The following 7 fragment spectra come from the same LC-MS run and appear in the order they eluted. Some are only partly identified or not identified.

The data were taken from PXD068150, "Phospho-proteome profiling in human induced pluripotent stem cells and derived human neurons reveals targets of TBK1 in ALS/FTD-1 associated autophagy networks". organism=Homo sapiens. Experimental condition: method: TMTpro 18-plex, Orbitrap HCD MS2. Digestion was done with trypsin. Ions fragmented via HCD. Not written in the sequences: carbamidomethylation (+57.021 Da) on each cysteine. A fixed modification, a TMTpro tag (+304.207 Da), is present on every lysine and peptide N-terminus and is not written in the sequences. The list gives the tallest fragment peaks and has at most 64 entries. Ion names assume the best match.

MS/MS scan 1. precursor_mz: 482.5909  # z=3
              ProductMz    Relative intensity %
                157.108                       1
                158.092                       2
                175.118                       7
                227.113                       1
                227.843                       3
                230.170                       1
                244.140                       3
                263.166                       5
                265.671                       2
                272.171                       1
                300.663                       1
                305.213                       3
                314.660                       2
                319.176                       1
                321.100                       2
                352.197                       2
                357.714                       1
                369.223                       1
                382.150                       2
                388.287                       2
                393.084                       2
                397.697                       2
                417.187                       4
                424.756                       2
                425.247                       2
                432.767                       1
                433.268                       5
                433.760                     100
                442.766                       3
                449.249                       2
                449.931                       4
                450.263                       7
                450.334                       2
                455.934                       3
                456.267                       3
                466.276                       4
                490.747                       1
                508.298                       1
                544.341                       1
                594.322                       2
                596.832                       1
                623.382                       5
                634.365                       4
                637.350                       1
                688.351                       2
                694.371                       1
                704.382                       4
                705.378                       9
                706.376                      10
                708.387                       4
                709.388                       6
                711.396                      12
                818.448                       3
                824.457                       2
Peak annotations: [(175.118, "y1+"), (272.171, "y2+"), (369.223, "y3+"), (466.276, "y4+"), (634.365, "y6+"), (818.448, "y8+"), (314.660, "b2++"), (490.747, "b6++"), (157.108, "y1-H2O+"), (158.092, "y1-NH3+"), (352.197, "y3-NH3+"), (449.249, "y4-NH3+"), (265.671, "b2-H3PO4++"), (357.714, "b4-H3PO4++"), (397.697, "b4-H2O++"), (449.931, "precursor-H3PO4+++"), (305.213, "tag ion")]
Best hit: RS[Phospho]PSPAPPPR (firm)
Monoisotopic mass: 1444.7513 Da
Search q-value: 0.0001

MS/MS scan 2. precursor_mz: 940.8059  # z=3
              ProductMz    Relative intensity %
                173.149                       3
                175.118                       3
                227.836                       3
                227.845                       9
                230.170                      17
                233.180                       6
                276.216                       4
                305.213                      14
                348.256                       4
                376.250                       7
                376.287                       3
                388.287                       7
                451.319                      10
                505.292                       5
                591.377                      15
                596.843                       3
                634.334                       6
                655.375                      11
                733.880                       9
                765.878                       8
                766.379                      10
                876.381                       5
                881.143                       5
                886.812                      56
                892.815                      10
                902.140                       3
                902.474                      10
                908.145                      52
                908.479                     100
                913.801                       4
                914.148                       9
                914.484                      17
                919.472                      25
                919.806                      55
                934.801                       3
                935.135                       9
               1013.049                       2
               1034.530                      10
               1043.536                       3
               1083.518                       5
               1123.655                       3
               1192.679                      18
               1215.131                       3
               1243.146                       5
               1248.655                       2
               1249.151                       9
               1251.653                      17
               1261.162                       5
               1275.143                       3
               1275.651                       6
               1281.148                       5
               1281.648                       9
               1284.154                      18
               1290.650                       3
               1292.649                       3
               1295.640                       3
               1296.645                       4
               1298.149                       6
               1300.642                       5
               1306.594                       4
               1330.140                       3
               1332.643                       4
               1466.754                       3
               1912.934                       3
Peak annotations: [(451.319, "y1+"), (655.375, "y3+"), (765.878, "y11++"), (376.250, "b1+"), (505.292, "b2+"), (634.334, "b3+"), (1123.655, "b5+"), (1290.650, "b6+"), (1083.518, "b14++"), (591.377, "y3-CH4SO+"), (1466.754, "y11-CH4SO+"), (733.880, "y11-CH4SO++"), (1192.679, "b6-H3PO4+"), (596.843, "b6-H3PO4++"), (1034.530, "b14-H3PO4++"), (348.256, "a1+"), (908.145, "precursor-H3PO4+++"), (919.472, "precursor-CH4SO+++"), (934.801, "precursor-H2O+++"), (935.135, "precursor-NH3+++"), (305.213, "tag ion"), (766.379, "y11++ 13C"), (908.479, "precursor-H3PO4+++ 13C"), (919.806, "precursor-CH4SO+++ 13C")]
Best hit: AEEGKS[Phospho]PFRESSGDGM[Oxidation]K (good)
Monoisotopic mass: 2819.3983 Da
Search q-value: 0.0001

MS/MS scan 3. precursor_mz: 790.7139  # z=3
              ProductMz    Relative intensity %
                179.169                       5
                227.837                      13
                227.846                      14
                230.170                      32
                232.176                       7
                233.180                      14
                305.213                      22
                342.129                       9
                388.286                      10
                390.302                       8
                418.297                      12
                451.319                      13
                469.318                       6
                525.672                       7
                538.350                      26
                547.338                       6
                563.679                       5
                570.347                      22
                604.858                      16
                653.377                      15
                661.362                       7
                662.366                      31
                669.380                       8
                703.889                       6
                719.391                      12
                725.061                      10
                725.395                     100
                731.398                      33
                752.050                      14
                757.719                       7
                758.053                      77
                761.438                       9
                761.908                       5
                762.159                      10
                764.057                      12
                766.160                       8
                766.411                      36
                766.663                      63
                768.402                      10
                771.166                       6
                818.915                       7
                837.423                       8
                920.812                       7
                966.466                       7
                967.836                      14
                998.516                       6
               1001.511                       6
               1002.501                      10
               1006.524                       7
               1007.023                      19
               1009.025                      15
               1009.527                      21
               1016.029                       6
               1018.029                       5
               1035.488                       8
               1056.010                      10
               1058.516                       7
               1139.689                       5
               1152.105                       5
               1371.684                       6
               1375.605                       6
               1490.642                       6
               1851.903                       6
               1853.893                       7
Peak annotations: [(451.319, "y1+"), (538.350, "y2+"), (653.377, "y3+"), (768.402, "y4+"), (469.318, "b3++"), (1139.689, "b5+"), (570.347, "b5++"), (837.423, "y5-H3PO4+"), (966.466, "y6-H3PO4+"), (604.858, "b6-H3PO4++"), (669.380, "b7-H3PO4++"), (758.053, "precursor-H3PO4+++"), (305.213, "tag ion")]
Best hit: KSLSDS[Phospho]ES[Phospho]DDSK (firm)
Monoisotopic mass: 2369.1222 Da
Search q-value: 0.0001

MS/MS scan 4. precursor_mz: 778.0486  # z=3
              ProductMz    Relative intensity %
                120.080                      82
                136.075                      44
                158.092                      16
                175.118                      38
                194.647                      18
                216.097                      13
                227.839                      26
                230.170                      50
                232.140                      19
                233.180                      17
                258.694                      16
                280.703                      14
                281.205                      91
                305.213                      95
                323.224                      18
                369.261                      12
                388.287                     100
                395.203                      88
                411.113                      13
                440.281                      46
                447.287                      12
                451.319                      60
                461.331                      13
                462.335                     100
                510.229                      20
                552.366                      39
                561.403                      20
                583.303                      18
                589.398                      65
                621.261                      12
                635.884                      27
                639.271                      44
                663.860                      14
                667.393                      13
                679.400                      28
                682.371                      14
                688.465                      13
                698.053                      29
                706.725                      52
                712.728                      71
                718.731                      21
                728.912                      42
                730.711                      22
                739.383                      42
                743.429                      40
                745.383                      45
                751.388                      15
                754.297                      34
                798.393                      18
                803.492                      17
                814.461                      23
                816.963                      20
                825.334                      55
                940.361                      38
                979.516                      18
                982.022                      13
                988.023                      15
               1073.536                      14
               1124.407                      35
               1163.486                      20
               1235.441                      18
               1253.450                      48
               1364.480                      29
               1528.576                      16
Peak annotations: [(451.319, "y1+"), (552.366, "y2+"), (667.393, "y3+"), (814.461, "y4+"), (1073.536, "y7+"), (369.261, "b1++"), (447.287, "b3-H3PO4++"), (745.383, "precursor-H3PO4+++"), (120.080, "imm(F)"), (305.213, "tag ion")]
Best hit: KSS[Phospho]TS[Phospho]GSDFDTK (tentative) / KSS[Phospho]T[Phospho]SGSDFDTK (speculative) / KS[Phospho]STS[Phospho]GSDFDTK (speculative) / KSS[Phospho]TSGS[Phospho]DFDTK (speculative)
The peaks do not settle the modification site.

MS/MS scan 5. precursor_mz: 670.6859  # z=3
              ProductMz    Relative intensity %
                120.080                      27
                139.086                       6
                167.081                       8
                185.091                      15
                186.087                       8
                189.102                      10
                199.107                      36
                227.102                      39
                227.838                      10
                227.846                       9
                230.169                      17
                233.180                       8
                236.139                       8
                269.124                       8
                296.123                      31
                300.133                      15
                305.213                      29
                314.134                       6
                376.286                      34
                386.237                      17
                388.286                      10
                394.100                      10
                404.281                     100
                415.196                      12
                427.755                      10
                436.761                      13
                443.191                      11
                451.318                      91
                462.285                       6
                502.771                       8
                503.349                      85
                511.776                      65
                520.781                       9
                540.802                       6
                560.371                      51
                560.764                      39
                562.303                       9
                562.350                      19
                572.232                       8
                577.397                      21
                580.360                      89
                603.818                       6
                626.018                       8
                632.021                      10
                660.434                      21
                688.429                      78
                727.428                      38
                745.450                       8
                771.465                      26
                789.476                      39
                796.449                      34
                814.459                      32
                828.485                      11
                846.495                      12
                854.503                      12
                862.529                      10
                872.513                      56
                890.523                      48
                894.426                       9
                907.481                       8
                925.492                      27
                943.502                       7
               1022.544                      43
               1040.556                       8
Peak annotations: [(451.318, "y1+"), (580.360, "y2+"), (727.428, "y3+"), (894.426, "y4+"), (560.764, "y6++"), (404.281, "b1+"), (503.349, "b2+"), (560.371, "b3+"), (688.429, "b4+"), (789.476, "b5+"), (890.523, "b6+"), (562.350, "y2-H2O+"), (796.449, "y4-H3PO4+"), (925.492, "y5-H3PO4+"), (1022.544, "y6-H3PO4+"), (511.776, "y6-H3PO4++"), (562.303, "y7-H3PO4++"), (771.465, "b5-H2O+"), (872.513, "b6-H2O+"), (376.286, "a1+"), (660.434, "a4+"), (862.529, "a6+"), (186.087, "internal-GQ"), (199.107, "internal-TP"), (227.102, "internal-PE"), (394.100, "internal-PES[Phospho]"), (120.080, "imm(F)"), (305.213, "tag ion")]
Best hit: VVGQTTPES[Phospho]FEK (good)
Monoisotopic mass: 2009.0368 Da
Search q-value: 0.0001

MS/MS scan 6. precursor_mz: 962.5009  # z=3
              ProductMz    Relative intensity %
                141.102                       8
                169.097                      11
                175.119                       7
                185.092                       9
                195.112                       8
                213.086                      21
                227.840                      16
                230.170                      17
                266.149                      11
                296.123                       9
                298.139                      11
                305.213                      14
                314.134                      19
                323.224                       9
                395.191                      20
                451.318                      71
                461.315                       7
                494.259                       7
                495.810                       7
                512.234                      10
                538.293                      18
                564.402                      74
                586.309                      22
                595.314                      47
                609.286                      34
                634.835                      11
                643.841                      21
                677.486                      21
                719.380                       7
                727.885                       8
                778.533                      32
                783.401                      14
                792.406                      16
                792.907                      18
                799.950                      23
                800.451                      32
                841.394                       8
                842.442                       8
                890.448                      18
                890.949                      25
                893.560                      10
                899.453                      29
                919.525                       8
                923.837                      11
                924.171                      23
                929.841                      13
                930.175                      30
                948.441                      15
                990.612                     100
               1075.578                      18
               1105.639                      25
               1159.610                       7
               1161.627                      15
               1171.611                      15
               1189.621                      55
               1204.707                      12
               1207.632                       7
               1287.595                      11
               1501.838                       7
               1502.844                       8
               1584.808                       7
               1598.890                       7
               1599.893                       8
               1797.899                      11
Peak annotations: [(451.318, "y1+"), (564.402, "y2+"), (677.486, "y3+"), (778.533, "y4+"), (893.560, "y5+"), (990.612, "y6+"), (495.810, "y6++"), (1105.639, "y7+"), (1204.707, "y8+"), (1501.838, "y11+"), (1598.890, "y12+"), (799.950, "y12++"), (461.315, "b1+"), (919.525, "b6+"), (1287.595, "b9+"), (841.394, "b13++"), (948.441, "b15++"), (1075.578, "b8-H3PO4+"), (538.293, "b8-H3PO4++"), (1189.621, "b9-H3PO4+"), (595.314, "b9-H3PO4++"), (643.841, "b10-H3PO4++"), (727.885, "b12-H3PO4++"), (792.406, "b13-H3PO4++"), (1797.899, "b15-H3PO4+"), (899.453, "b15-H3PO4++"), (929.841, "precursor-H3PO4+++"), (141.102, "internal-PA-CO"), (169.097, "internal-PA"), (185.092, "internal-DP-CO"), (195.112, "internal-PP"), (213.086, "internal-DP"), (266.149, "internal-PPA"), (296.123, "internal-PDT-H2O"), (298.139, "internal-PAE"), (314.134, "internal-PDT"), (395.191, "internal-PPAE"), (494.259, "internal-PPAEV"), (512.234, "internal-PAEVD"), (609.286, "internal-PPAEVD"), (305.213, "tag ion"), (792.907, "b13-H3PO4++ 13C"), (800.451, "y12++ 13C"), (930.175, "precursor-H3PO4+++ 13C"), (1502.844, "y11+ 13C"), (1599.893, "y12+ 13C")]
Best hit: RVNSASS[Phospho]SNPPAEVDPDTILK (tentative) / RVNSASSS[Phospho]NPPAEVDPDTILK (tentative)
The peaks do not settle the modification site.

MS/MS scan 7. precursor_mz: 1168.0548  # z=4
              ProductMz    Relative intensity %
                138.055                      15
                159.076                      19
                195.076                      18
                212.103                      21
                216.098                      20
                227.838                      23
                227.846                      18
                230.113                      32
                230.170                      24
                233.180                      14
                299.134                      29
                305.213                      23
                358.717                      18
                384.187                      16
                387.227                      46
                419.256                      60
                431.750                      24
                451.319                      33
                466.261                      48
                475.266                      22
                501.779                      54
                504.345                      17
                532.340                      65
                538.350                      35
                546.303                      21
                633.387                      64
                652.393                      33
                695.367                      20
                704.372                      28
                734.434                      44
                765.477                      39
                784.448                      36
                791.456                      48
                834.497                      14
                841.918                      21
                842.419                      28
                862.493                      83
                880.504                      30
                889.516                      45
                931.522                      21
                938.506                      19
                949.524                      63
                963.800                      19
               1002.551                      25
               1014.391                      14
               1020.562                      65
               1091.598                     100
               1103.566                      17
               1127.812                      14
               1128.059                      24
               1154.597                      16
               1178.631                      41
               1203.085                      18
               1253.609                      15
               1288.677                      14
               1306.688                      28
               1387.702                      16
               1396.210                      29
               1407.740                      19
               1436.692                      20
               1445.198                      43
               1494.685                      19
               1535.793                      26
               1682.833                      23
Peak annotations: [(451.319, "y1+"), (538.350, "y2+"), (652.393, "y3+"), (765.477, "y4+"), (880.504, "y5+"), (938.506, "y11++"), (419.256, "b1+"), (532.340, "b2+"), (633.387, "b3+"), (734.434, "b4+"), (791.456, "b5+"), (862.493, "b6+"), (949.524, "b7+"), (1020.562, "b8+"), (1091.598, "b9+"), (1178.631, "b10+"), (1306.688, "b11+"), (1407.740, "b12+"), (1535.793, "b13+"), (1682.833, "b14+"), (431.750, "y5-H2O++"), (784.448, "y9-H3PO4++"), (889.516, "y11-H3PO4++"), (1203.085, "y16-H3PO4++"), (1253.609, "y17-H3PO4++"), (1445.198, "y21-H3PO4++"), (931.522, "b7-H2O+"), (1002.551, "b8-H2O+"), (1288.677, "b11-H2O+"), (504.345, "a2+"), (834.497, "a6+"), (159.076, "internal-TG"), (212.103, "internal-QT-H2O"), (216.098, "internal-SQ"), (230.113, "internal-QT"), (384.187, "internal-PTGQ"), (305.213, "tag ion")]
Best hit: NITTGASAASQTQM[Oxidation]PTGQTGNCES[Phospho]PLGS[Phospho]KEDLNSK (good)
Monoisotopic mass: 4668.1907 Da